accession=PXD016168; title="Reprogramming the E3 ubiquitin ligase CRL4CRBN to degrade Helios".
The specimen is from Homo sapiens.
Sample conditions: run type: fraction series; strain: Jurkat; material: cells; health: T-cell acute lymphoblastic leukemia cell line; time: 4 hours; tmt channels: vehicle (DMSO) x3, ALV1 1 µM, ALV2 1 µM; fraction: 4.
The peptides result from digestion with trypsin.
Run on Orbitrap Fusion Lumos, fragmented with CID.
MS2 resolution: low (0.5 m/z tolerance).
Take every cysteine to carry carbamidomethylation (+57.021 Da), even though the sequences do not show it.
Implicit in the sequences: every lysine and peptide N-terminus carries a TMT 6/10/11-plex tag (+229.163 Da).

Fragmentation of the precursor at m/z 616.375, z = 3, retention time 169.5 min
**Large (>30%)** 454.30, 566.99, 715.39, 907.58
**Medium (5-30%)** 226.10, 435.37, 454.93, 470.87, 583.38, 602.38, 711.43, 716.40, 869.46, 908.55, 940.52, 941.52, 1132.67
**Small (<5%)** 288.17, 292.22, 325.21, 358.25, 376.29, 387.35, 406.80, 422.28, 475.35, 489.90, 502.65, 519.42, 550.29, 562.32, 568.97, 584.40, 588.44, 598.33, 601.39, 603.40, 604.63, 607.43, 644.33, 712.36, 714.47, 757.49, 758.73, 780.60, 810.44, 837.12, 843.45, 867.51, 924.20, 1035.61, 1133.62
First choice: PGAFIPGAPVQPVVLR
Match probability: 99%
Mods: only the fixed ones
Calculated mass: 1846.1032 Da
Taxon: Homo sapiens
Neutral mass: 1846.103 Da
Order not fixed by the main ion series: P1-F4, P12-V14, L15-R16
Marked peaks: 288.17 = y2, 358.25 = b5^2+, 435.37 = b7^2+, 454.30 = y8^2+, 470.87 = b8^2+, 489.90 = y9^2+, 519.42 = b9^2+, 566.99 = y11^2+, 568.97 = b10^2+, 583.38 = y5, 602.38 = b4, 603.40 = b4 iso1, 711.43 = y6, 712.36 = y6 iso1, 715.39 = b5, 716.40 = b5 iso1, 780.60 = b14^2+, 869.46 = b7, 907.58 = y8, 908.55 = y8 iso1, 940.52 = b8, 941.52 = b8 iso1, 1035.61 = y10, 1132.67 = y11, 1133.62 = y11 iso1